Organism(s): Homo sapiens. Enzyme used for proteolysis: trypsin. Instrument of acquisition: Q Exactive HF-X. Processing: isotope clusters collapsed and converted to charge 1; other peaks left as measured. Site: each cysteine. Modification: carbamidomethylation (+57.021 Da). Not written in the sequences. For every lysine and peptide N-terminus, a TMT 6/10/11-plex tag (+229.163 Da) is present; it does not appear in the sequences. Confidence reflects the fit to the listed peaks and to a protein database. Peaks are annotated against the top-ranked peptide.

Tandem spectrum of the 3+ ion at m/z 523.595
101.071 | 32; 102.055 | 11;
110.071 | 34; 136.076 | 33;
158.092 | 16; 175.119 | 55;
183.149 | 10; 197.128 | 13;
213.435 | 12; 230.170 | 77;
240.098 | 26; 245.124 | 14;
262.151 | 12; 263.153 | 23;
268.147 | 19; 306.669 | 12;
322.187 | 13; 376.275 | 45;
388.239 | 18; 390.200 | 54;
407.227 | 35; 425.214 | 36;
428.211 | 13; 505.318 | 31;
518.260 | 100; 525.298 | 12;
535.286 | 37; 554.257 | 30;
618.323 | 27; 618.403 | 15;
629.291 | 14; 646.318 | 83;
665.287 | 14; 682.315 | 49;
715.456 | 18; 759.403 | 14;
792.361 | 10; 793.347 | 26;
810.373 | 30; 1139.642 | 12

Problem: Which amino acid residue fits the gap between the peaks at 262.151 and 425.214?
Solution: The separation is 163.063, consistent with tyrosine (Y) at residue mass 163.063.

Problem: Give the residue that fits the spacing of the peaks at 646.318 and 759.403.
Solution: Observed difference: 113.085. Matching residue: leucine or isoleucine (L/I). Residue mass: 113.084.

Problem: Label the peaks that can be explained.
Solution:
y1 175.119
y2 262.151
y3 425.214
y4 554.257
y5 682.315
y6 810.373
b1 390.200
b2 518.260
b3 646.318
b4 759.403
y1-NH3 158.092
y2-NH3 245.124
y5-NH3 665.287
y6-H2O 792.361
y6-NH3 793.347
b3-NH3 629.291
a3 618.323
imm Q 101.071
imm E 102.055
imm Y 136.076
cleaved tag 230.170

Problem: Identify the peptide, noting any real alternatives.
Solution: CQQLQQEYSR
Reliability: 99%
Not ruled out: none

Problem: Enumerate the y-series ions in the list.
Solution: y1, y2, y3, y4, y5 and y6.

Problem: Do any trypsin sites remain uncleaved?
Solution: Missed sites: 0.